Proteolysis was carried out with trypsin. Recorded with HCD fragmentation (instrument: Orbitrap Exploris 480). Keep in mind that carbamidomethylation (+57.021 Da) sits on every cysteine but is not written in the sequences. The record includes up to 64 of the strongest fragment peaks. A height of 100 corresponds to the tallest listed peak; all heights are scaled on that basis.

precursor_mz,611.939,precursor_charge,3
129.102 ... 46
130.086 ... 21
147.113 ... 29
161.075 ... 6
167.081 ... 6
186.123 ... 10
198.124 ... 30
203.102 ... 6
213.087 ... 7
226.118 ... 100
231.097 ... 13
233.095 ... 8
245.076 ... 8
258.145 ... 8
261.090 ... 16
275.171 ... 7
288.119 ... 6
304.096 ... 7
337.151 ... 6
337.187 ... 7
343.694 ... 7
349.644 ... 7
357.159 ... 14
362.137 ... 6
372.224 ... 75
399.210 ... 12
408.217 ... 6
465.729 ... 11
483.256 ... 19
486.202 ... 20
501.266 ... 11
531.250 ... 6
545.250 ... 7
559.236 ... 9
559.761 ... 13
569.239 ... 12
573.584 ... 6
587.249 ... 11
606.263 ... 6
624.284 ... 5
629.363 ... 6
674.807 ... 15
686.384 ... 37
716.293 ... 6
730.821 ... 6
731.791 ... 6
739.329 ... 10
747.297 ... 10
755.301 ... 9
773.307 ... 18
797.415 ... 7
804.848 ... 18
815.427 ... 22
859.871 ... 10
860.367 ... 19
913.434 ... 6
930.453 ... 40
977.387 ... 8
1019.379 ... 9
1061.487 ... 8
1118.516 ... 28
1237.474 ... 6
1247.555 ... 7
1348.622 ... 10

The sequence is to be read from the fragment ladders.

The neutral mass calculated from the precursor m/z 611.939 and charge 3+ is 1832.795 Da.

y series (read from the C-terminus; start 19.018, water plus a proton):
y1 147.113: +128.095 = K
y2 275.171: +128.058 = Q
y3 372.224: +97.053 = P
y4 501.266: +129.042 = E
y5 629.363: +128.097 = K
y6 686.384: +57.021 = G
y7 815.427: +129.043 = E
y8 930.453: +115.026 = D
y9 1061.487: +131.034 = M
y10 1118.516: +57.029 = G
y11 1247.555: +129.039 = E
What remains between the final y ion and the whole peptide (MH+)? 586.25 = a gap, not read here

The b-ion series, read from the N-terminus, with a start of 1.007 (one proton):
b2 226.118: +225.111 = a gap consistent with P + Q
b3 357.159: +131.041 = M
b4 486.202: +129.043 = E
b5 587.249: +101.047 = T
b6 716.293: +129.044 = E
b7 773.307: +57.014 = G
b9 1019.379: +246.072 = a gap consistent with D + M

The steps fix <225.111>METEGMDEGKEPQK, where a mass stands for residues that they leave open.

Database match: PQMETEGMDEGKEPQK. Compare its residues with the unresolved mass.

PQ accounts for the 225.111 gap (calc. 225.111).
Its calculated mass is 1832.792 Da, and the precursor gives 1832.795.

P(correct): 99%
Matched peaks: y1 +K (147.113), y2 +Q (275.171), y3 +P (372.224), y4 +E (501.266), y5 +K (629.363), y6 +G (686.384), y6²⁺ (343.694), y7 +E (815.427), y7²⁺ (408.217), y8 +D (930.453), y8²⁺ (465.729), y9 +M (1061.487), y9²⁺ (531.250), y10 +G (1118.516), y10²⁺ (559.761), y11 +E (1247.555), y11²⁺ (624.284), y12²⁺ +T (674.807), y13²⁺ +E (739.329), y14²⁺ +M (804.848), b2 +PQ (226.118), b3 +M (357.159), b4 +E (486.202), b5 +T (587.249), b6 +E (716.293), b7 +G (773.307), b9 +MD (1019.379), b13²⁺ (731.791), y1-H2O (129.102), y1-NH3 (130.086), y2-NH3 (258.145), y4-H2O (483.256), y7-H2O (797.415), y7-H2O²⁺ (399.210), y8-NH3 (913.434), y13-NH3²⁺ (730.821), y15-H2O²⁺ (859.871), y15-NH3²⁺ (860.367), b5-H2O (569.239), b7-H2O (755.301), a2 (198.124), precursor-NH3³⁺ (606.263), int(GK) (186.123), int(ET-CO) (203.102), int(ET-H2O) (213.087), int(ET) (231.097), int(ME-CO) (233.095), int(DE) (245.076), int(ME) (261.090), int(TEG) (288.119), int(GMD) (304.096), int(MET) (362.137)